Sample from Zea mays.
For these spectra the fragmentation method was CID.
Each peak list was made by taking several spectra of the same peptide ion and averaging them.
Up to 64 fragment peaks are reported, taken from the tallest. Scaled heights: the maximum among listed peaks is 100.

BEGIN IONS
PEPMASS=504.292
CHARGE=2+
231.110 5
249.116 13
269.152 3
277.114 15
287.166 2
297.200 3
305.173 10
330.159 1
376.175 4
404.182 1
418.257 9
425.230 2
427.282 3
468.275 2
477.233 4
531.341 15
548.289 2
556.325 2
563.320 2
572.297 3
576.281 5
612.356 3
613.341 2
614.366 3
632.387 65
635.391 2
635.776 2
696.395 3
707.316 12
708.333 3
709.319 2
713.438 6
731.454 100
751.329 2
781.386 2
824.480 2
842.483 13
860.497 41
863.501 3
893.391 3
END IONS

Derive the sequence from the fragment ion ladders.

The precursor is at m/z 504.292, its charge is 2+, and its neutral mass is 1006.569 Da.

y-ion series, C-terminus onward, starting at 19.018 (water plus a proton):
y? 305.173: +286.155 = an open gap
y? 418.257: +113.084 = L/I
y? 531.341: +113.084 = L/I
y? 632.387: +101.046 = T
y? 731.454: +99.067 = V
y? 860.497: +129.043 = E
Mass difference, last y ion to MH+: 147.08 = F

b ladder from the N-terminus, baseline proton = 1.007:
b2 277.114: +276.107 = a gap consistent with E + F
b3 376.175: +99.061 = V
b4 477.233: +101.058 = T

These steps get as far as FEVTLL[286.155 Da], leaving the gaps open. Leu and Ile weigh the same, so both are written L.

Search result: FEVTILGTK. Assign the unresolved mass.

286.155: GTK, 286.164 by calculation
Calculated mass 1006.570 Da; observed 1006.569 Da.

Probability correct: 99%
What each peak is: 249.12: a2 | 277.11: b2 | 287.17: y3-H2O | 305.17: y3 | 330.16: int. EVT | 376.18: b3 | 418.26: y4 | 427.28: int. VTIL | 477.23: b4 | 531.34: y5 | 572.30: b5-H2O | 614.37: y6-H2O | 632.39: y6 | 713.44: y7-H2O | 731.45: y7 | 842.48: y8-H2O | 860.50: y8